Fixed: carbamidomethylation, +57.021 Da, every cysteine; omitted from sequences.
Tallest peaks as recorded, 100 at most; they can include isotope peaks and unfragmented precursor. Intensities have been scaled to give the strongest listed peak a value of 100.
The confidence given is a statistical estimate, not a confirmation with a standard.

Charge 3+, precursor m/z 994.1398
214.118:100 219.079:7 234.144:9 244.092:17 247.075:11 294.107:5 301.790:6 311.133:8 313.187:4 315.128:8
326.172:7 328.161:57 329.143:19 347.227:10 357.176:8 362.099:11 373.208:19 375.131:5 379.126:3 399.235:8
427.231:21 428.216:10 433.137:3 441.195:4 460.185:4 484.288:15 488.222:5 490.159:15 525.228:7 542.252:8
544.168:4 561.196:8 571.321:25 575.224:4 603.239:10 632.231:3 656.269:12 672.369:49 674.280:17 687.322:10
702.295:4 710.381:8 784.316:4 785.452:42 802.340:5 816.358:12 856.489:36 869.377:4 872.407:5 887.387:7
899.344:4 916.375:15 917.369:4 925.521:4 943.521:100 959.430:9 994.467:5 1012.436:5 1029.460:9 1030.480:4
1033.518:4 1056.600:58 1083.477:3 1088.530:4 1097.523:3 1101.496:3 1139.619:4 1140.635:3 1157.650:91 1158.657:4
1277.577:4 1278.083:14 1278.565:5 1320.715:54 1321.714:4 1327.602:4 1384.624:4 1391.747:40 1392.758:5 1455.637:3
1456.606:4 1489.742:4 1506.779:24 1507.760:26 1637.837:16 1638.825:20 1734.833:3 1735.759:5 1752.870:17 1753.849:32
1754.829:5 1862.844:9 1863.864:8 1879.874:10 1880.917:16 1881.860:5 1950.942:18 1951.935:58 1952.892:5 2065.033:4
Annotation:
- y2, 234.144
- y3, 347.227
- y4, 484.288
- y5, 571.321
- y6, 672.369
- y7, 785.452
- y8, 856.489
- y9, 943.521
- y10, 1056.600
- y11, 1157.650
- y12, 1320.715
- y13, 1391.747
- y14, 1506.779
- y15, 1637.837
- y16, 1752.870
- y17, 1880.917
- y18, 1951.935
- y19, 2065.033
- y23++, 1277.577
- b2, 214.118
- b3, 328.161
- b4, 427.231
- b5, 542.252
- b8, 916.375
- b9, 1029.460
- y9-H2O, 925.521
- y11-H2O, 1139.619
- y14-NH3, 1489.742
- y16-H2O, 1734.833
- y20-NH3++, 1088.530
- b3-NH3, 311.133
- b5-NH3, 525.228
- b6-NH3, 656.269
- b8-NH3, 899.344
- b9-NH3, 1012.436
- b10-NH3, 1083.477
- b13-H2O, 1456.606
- a4, 399.235
- internal DM-CO, 219.079
- internal DQ, 244.092
- internal DM, 247.075
- internal VNV, 313.187
- internal AQD, 315.128
- internal NVD, 329.143
- internal DQL, 357.176
- internal DMD, 362.099
- internal TLSA, 373.208
- internal MDQ, 375.131
- internal VNVD, 428.216
- internal DMDA, 433.137
- internal NVDM, 460.185
- internal DMDQ, 490.159
- y11 isotope, 1158.657
- y12 isotope, 1321.714
- y13 isotope, 1392.758
Interpretation: NVNVDMDQLAQDMDAYTLSAITSHLSK
How sure: confident, 99%
Mods: none
Calculated mass: 2979.3954 Da
Share of listed intensity explained: 76%
Cleavages seen: 22 of 26
Source protein: Transcription factor Iwr1 domain-containing protein (SMACR_07072, A0A8S8ZN71)
Residues the ladder does not order: N1-V2, M6-Q8, S26-K27

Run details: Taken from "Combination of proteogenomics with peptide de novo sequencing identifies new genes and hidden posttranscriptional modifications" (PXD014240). Biological source: Sordaria macrospora. Sample details: strain: R19027 (wild type); genotype: wild type; genome: PRJNA391581; material: mycelium; time: 7 days; medium: BMM liquid medium; method: trypsin digestion, pH 8. The digestion used trypsin.